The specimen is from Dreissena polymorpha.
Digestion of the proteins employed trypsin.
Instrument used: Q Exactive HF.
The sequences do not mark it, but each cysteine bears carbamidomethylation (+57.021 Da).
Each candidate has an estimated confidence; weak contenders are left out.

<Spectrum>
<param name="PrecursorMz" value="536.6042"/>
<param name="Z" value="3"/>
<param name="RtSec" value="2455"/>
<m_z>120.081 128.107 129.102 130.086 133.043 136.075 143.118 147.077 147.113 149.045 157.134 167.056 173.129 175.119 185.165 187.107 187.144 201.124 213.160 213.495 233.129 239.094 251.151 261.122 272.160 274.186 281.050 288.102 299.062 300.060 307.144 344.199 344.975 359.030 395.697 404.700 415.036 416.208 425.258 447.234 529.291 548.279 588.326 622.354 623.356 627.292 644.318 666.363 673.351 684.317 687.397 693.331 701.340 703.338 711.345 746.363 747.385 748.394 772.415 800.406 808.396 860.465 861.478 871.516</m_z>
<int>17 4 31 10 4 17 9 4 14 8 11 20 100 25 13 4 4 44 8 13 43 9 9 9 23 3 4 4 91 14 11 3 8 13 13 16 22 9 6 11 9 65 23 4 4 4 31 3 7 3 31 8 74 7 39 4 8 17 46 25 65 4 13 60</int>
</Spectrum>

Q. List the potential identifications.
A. RCVIDGVPYTGNTR
Estimated probability: 0.99
Runners-up: none close

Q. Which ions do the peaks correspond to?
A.
- 133.043: immonium C(cam)
- 136.075: immonium Y
- 175.119: y1
- 395.697: y7-H2O++
- 404.700: y7++
- 416.208: b3
- 447.234: y4
- 529.291: b4
- 548.279: y5
- 627.292: b5-NH3
- 644.318: b5
- 684.317: b6-NH3
- 693.331: y6-H2O
- 701.340: b6
- 711.345: y6
- 772.415: a7
- 800.406: b7
- 808.396: y7
Apparently also in the isolation window: TVAIVYHIR (2+), giving b2 201.124, b3 272.160, y4 588.326, y5 687.397, y7 871.516